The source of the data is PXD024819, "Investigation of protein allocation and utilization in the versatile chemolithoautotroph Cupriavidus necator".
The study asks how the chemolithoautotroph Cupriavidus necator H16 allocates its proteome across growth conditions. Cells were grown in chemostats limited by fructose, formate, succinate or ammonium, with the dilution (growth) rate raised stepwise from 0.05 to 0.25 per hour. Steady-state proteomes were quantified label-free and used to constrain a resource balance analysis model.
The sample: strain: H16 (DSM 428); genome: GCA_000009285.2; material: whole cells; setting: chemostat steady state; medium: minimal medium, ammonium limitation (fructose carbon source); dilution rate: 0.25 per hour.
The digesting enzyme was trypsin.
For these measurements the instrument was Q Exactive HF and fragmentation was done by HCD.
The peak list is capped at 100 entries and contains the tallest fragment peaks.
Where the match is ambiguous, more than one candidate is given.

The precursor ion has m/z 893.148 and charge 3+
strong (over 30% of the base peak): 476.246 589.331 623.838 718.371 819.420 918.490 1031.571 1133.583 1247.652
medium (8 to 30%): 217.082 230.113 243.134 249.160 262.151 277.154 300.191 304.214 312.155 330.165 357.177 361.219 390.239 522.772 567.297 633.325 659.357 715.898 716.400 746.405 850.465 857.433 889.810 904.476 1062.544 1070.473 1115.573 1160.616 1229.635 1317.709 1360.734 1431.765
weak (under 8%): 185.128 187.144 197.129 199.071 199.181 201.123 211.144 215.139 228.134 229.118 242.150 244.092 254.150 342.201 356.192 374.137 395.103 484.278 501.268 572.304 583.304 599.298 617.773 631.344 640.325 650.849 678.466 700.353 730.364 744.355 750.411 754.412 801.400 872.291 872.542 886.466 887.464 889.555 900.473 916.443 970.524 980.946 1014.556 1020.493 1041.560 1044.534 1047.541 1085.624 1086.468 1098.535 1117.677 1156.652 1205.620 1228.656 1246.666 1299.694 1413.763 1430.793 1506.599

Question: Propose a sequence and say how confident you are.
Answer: {"YILDQLSATGALAISELVTELDVSR": "99%"}

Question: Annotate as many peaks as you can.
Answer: 262.151 (y2), 361.219 (y3), 476.246 (y4), 589.331 (y5), 718.371 (y6), 819.420 (y7), 918.490 (y8), 1031.571 (y9), 1160.616 (y10), 1247.652 (y11), 1360.734 (y12), 1431.765 (y13), 277.154 (b2), 390.239 (b3), 633.325 (b5), 746.405 (b6), 904.476 (b8), 1062.544 (b10), 1133.583 (b11), 1246.666 (b12), 1317.709 (b13), 1430.793 (b14), 230.113 (y4-17(2+)), 572.304 (y5-17), 900.473 (y8-18), 1014.556 (y9-17), 886.466 (b8-18), 1044.534 (b10-18), 1115.573 (b11-18), 1228.656 (b12-18), 1229.635 (b12-17), 1299.694 (b13-18), 1413.763 (b14-17), 249.160 (a2), 887.464 (prec-17(3+)), 185.128 (int AL), 199.071 (int SE-18), 201.123 (int LS), 215.139 (int EL-28), 217.082 (int SE), 229.118 (int LD), 242.150 (int QL), 243.134 (int EL), 244.092 (int DQ), 312.155 (int ISE-18), 330.165 (int ISE), 342.201 (int ILD), 357.177 (int LDQ)

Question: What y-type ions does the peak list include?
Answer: y2, y3, y4, y5, y6, y7, y8, y9, y10, y11, y12 and y13.